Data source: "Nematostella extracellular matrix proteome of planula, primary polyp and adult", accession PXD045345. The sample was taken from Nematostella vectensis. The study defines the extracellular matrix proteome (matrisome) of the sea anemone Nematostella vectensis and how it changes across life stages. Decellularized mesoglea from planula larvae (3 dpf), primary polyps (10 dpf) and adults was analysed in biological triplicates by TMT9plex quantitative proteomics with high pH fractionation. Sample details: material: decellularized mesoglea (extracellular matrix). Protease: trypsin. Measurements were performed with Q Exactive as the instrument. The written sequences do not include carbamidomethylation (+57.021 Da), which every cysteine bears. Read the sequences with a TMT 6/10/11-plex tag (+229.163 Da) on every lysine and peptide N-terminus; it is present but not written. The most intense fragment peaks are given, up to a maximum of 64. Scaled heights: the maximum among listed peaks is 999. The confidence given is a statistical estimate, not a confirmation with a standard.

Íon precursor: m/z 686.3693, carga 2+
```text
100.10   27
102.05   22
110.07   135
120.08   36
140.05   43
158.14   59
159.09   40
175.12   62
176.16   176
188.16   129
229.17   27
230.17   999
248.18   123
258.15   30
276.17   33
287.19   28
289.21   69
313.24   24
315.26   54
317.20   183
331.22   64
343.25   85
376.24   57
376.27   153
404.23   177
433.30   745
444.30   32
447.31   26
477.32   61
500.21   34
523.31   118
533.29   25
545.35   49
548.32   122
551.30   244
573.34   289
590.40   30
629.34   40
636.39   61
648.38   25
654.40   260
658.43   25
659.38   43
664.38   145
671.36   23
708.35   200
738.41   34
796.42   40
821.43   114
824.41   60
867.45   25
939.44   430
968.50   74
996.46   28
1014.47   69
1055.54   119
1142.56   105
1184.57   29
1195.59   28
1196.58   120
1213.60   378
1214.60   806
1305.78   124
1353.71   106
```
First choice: SSFLCN(deam)GK
Match probability: 99%
Elemental formula: C54[13C]8H100N12[15N]2O18S | Mass error: -2.1 ppm | Protein's organism: Nematostella vectensis
Identified fragments: 376.27 y1; 433.30 y2; 548.32 y3; 708.35 y4; 821.43 y5; 968.50 y6; 1055.54 y7; 317.20 b1; 404.23 b2; 551.30 b3; 664.38 b4; 824.41 b5; 939.44 b6; 996.46 b7; 533.29 b3-H2O; 289.21 a1; 376.24 a2; 523.31 a3; 636.39 a4; 796.42 a5; 120.08 Imm-F; 230.17 intact tag